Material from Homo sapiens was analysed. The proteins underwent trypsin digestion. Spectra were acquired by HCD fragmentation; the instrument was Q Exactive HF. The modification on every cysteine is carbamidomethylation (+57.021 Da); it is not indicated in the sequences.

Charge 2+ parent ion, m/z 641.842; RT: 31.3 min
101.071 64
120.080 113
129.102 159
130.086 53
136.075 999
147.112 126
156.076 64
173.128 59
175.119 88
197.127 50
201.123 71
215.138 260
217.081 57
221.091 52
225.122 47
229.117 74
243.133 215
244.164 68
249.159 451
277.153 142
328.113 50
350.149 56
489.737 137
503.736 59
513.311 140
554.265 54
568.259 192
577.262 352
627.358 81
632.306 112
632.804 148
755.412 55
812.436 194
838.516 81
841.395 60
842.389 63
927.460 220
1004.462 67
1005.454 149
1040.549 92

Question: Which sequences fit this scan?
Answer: ELLDGGANPLQR
Probability correct: 99%

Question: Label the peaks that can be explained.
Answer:
101.071 Imm-Q
175.119 y1+
215.138 a2+
225.122 b2-H2O+
243.133 b2+
513.311 y4+
627.358 y5+
755.412 y7+
812.436 y8+
927.460 y9+
1040.549 y10+

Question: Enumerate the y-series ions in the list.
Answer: y1, y4, y5, y7, y8, y9 and y10.